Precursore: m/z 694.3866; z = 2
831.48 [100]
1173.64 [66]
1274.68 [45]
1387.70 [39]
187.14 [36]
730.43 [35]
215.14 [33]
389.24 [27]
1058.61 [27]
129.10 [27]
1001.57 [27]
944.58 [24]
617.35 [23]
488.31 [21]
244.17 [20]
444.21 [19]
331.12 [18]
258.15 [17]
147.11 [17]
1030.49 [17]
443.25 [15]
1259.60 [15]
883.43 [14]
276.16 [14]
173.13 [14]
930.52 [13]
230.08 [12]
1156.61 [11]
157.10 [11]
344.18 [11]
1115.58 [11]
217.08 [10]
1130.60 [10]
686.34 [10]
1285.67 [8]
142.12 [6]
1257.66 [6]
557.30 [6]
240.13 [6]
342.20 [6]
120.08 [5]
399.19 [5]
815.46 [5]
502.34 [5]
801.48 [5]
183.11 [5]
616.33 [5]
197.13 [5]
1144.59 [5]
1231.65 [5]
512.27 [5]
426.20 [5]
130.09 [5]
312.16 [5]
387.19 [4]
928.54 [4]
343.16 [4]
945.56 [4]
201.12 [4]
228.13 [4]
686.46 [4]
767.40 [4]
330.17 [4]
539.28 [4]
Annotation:
147.11 y1
276.16 y2
389.24 y3
488.31 y4
617.35 y5
730.43 y6
831.48 y7
944.58 y8
1058.61 y9
1173.64 y10
1274.68 y11
215.14 b2
330.17 b3
444.21 b4
557.30 b5
129.10 y1-H2O
130.09 y1-NH3
258.15 y2-H2O
1156.61 y10-NH3
1257.66 y11-NH3
197.13 b2-H2O
312.16 b3-H2O
426.20 b4-H2O
539.28 b5-H2O
187.14 a2
217.08 TD internal
228.13 NL internal
230.08 DN internal
331.12 TDN internal
342.20 LEV internal
343.16 DNL internal
344.18 TLE internal
443.25 TLEV internal
Candidate: ITDNLTLEVIEK
Estimated confidence: 0.99
Modifications: none
Molecular formula: C61H106N14O22
Bonds covered: 11 of 11
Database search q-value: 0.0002
From protein: tRNA (guanosine(18)-2'-O)-methyltransferase TARBP1 (LOC113497721, A0A7E5VXZ8)
Organism: Trichoplusia ni
Precursor neutral mass: 1386.759 Da

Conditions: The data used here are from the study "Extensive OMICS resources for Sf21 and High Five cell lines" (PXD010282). Species listed for the study: Spodoptera frugiperda and Trichoplusia ni. The sample: strain: High Five; material: cells; extract: tryptic peptides, high pH reversed-phase prefractionated; method: MaxQuant Andromeda peak list, HCD FTMS. Proteins were cut into peptides with trypsin. Multiply charged fragments may be listed at their singly charged m/z, since the data were charge-deconvoluted.